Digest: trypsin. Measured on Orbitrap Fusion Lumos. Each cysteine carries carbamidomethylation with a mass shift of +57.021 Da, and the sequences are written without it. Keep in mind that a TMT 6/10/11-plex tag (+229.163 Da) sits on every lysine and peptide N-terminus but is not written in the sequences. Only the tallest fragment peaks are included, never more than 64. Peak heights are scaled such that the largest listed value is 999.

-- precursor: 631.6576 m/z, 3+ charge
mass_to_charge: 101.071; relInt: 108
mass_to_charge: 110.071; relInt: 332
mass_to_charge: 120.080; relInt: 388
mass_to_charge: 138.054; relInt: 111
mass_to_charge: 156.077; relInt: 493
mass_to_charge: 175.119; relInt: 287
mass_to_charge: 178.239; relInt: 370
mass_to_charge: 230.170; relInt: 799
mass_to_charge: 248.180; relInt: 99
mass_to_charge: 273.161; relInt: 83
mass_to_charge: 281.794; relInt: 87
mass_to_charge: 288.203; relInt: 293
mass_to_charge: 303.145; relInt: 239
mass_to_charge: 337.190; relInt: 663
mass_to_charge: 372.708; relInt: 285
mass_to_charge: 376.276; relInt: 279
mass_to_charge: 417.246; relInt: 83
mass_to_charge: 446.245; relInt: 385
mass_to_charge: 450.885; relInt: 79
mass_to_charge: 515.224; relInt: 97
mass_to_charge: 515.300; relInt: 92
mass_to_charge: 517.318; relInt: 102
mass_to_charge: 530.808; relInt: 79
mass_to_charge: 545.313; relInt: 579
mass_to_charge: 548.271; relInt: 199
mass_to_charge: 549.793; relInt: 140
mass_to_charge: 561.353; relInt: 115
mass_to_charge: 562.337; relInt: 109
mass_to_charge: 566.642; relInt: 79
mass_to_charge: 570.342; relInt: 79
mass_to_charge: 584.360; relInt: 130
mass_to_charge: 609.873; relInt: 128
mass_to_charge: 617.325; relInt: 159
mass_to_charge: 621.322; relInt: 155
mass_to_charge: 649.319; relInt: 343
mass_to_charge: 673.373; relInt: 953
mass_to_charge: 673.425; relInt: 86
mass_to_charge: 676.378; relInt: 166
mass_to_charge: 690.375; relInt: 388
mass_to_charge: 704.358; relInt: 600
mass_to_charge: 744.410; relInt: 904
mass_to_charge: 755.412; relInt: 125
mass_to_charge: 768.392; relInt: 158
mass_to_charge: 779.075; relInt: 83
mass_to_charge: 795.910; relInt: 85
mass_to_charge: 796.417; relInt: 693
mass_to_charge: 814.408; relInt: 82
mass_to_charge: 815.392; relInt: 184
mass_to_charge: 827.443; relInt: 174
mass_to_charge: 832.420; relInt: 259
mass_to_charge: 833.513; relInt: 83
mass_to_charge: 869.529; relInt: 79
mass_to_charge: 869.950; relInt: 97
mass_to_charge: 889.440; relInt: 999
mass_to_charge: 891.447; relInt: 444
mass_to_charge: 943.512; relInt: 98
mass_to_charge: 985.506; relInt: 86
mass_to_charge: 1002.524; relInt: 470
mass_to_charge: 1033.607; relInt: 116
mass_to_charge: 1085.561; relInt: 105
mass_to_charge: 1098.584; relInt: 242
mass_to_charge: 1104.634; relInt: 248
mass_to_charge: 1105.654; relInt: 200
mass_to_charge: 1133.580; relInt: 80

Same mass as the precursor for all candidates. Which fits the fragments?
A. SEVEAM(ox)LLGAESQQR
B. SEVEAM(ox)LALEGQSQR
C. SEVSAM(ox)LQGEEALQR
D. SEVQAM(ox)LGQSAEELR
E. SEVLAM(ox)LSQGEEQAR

D fits best.

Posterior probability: 99%
Fragment assignments: 101.07: imm. Q | 175.12: y1 | 230.17: intact tag | 288.20: y2 | 417.25: y3 | 446.25: b2 | 517.32: a3 | 545.31: b3 | 617.33: y5 | 673.37: b4 | 704.36: y6 | 744.41: b5 | 814.41: y7-18 | 815.39: y7-17 | 827.44: b6-64 | 832.42: y7 | 889.44: y8 | 891.45: b6 | 1002.52: y9 | 1085.56: y10-64